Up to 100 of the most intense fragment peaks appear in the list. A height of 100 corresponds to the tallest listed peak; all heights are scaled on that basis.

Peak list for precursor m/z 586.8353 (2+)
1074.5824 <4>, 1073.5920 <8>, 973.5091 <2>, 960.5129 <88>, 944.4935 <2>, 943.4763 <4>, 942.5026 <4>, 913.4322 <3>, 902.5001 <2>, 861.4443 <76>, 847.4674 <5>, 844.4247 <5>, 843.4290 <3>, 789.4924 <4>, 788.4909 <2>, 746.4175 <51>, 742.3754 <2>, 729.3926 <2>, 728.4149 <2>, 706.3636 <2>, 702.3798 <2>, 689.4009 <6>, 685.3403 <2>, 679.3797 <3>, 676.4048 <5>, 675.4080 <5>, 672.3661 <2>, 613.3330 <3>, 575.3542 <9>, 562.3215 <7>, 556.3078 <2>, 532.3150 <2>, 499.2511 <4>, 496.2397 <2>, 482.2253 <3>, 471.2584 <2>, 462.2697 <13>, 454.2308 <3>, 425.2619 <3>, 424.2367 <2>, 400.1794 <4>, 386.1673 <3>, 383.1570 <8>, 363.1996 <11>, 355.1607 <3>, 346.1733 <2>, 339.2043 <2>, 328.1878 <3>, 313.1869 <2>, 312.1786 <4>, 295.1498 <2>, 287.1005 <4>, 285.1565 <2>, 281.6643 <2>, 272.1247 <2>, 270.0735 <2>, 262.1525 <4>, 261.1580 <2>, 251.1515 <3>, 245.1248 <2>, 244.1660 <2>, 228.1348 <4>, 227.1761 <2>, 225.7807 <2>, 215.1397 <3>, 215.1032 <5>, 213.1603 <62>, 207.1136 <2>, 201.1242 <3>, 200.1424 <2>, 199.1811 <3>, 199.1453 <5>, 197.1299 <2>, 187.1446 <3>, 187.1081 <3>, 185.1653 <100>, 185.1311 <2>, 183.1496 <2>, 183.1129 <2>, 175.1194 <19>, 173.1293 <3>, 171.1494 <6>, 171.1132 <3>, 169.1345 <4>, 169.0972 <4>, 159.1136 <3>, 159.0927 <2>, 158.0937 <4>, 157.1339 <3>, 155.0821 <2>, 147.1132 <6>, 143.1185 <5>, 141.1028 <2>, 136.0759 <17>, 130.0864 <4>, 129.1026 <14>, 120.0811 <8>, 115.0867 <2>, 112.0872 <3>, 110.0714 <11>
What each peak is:
y1 175.1194
y2 262.1525
y3 363.1996
y4 462.2697
y5 575.3542
y6 689.4009
y7 746.4175
y8 861.4443
y9 960.5129
y10 1073.5920
b2 213.1603
y1-NH3 158.0937
y2-NH3 245.1248
y3-NH3 346.1733
y6-NH3 672.3661
y7-NH3 729.3926
y8-H2O 843.4290
y8-NH3 844.4247
y9-H2O 942.5026
a2 185.1653
int. VT-CO 173.1293
int. VT-H2O 183.1129
int. VD-CO 187.1081
int. VT 201.1242
int. VD 215.1032
int. NL 228.1348
int. VDG 272.1247
int. GNL 285.1565
int. DGN 287.1005
int. LVD 328.1878
int. VDGN 386.1673
R-NH3 immonium 112.0872
Likeliest peptide: VLVDGNLVTSR, probability 99%
PTMs: none
Chemical formula: C50H89N15O17
Precursor mass error: -0.0 ppm
Bond coverage: 10 of 10
Observed mass: 1171.656 Da
Order taken from the database: none

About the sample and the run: Proteolytic enzyme: trypsin. Fragmentation was done with HCD.